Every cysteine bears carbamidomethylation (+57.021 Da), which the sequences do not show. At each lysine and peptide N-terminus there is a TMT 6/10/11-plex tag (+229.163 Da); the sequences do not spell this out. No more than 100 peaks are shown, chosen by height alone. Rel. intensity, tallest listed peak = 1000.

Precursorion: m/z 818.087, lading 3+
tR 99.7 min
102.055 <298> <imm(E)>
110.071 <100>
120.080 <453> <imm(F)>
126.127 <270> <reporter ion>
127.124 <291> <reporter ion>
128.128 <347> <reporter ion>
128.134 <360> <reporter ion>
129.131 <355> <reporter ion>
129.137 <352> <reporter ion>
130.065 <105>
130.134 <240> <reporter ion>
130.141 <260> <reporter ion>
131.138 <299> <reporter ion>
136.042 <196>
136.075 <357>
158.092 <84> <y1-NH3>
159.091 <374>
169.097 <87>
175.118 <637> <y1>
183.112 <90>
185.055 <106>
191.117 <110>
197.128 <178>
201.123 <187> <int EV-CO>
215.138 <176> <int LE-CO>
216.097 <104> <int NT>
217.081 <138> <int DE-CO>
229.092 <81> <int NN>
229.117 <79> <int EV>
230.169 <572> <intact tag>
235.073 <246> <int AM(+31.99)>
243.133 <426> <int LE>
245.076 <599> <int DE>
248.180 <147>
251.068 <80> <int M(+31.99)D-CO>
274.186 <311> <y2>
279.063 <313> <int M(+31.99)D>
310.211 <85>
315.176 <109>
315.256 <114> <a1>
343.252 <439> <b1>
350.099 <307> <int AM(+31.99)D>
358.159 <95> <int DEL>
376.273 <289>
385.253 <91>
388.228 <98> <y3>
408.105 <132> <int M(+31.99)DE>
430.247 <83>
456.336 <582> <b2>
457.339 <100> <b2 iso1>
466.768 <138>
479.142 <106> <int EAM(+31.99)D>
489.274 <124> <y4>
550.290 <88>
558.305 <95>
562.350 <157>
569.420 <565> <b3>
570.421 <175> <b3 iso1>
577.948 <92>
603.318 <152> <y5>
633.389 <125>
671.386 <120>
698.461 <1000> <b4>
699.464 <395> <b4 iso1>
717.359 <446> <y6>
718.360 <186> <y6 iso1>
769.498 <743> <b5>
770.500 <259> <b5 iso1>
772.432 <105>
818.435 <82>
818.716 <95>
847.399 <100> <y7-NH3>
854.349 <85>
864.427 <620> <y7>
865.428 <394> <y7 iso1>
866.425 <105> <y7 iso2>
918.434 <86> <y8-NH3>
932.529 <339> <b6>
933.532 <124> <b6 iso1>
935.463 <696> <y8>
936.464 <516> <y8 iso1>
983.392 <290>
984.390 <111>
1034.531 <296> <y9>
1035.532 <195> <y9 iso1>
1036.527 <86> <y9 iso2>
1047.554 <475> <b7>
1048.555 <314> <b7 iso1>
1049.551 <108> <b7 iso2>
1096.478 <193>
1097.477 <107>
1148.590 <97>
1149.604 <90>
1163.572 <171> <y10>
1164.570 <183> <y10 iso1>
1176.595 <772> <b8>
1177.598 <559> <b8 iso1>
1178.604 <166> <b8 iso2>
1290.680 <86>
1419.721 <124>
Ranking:
- LLLEAM(+31.99)DELEVAFNNTNVR (prob. 90%)
Protein match: Acetyl-CoA carboxylase 1 (Acaca, Q5SWU9)
Species: Mus musculus
Precursor neutral mass: 2451.239 Da
Residues the ladder does not order: none

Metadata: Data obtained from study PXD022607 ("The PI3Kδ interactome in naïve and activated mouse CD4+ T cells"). The sample comes from Mus musculus. Conditions of this sample: material: CD4+ T cell blasts; extract: streptavidin affinity purification; mixed: p110δ-AviTag vs control pull-down, unstimulated vs TCR-stimulated. For digestion, trypsin was used. These are HCD spectra acquired on Q Exactive Plus.